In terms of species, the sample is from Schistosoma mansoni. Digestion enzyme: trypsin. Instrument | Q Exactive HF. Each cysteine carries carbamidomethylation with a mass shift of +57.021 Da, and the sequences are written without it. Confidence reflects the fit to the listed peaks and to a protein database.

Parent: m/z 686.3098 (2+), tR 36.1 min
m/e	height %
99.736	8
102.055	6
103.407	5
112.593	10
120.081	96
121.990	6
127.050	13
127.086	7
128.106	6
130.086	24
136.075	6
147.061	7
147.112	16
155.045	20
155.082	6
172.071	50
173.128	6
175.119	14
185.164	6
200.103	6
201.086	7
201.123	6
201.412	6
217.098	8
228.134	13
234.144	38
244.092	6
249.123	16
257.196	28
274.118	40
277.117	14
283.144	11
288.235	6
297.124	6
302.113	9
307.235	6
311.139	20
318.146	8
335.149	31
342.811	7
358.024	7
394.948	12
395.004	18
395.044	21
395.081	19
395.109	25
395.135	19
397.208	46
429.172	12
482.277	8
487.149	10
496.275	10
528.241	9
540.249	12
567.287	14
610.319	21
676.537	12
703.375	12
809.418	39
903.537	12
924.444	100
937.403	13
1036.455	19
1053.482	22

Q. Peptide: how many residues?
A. Peptide length = 12 residues.

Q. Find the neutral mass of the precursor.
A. With 1.00728 as the proton mass, (m/z − 1.00728) × 2 = 1370.605 Da.

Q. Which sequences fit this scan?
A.
  GNFEDAQNVYSK, very high

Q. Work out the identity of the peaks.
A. 102.055 immonium E | 120.081 immonium F | 130.086 y1-NH3 | 136.075 immonium Y | 147.112 y1 | 155.045 b2-NH3 | 172.071 b2 | 200.103 internal AQ | 234.144 y2 | 249.123 internal FE-CO | 277.117 internal FE | 302.113 b3-NH3 | 397.208 y3 | 429.172 internal DAQN | 496.275 y4 | 610.319 y5 | 809.418 y7 | 924.444 y8 | 1036.455 y9-NH3 | 1053.482 y9

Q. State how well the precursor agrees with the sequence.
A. Since the calculated m/z is 686.3124, the error works out to -3.8 ppm.

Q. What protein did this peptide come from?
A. ER membrane protein complex subunit 2 (A0A3Q0KTC8), residues 132 to 143.

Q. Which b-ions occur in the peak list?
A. b2.

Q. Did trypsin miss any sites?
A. Zero.